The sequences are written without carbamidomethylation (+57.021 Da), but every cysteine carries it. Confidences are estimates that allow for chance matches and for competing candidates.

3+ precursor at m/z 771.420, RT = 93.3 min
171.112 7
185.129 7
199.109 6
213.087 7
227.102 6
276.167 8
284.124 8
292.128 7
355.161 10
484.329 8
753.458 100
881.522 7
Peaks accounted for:
753.458: y7
355.161: int PEQ
484.329: y4
284.124: int PAD
881.522: y8
171.112: b2
292.128: int QY
199.109: int TP
227.102: int PE
ID: LGIPADFVTPEQYQPTAPIVR
Certainty: 60%
Other contenders: anything else (confidence 40%)
Observed mass: 2311.238 Da

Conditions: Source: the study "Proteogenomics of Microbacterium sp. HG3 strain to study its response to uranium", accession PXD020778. Taxonomy: Microbacterium sp. Sample conditions: strain: HG3. enzyme=trypsin. Source instrument: Q Exactive HF.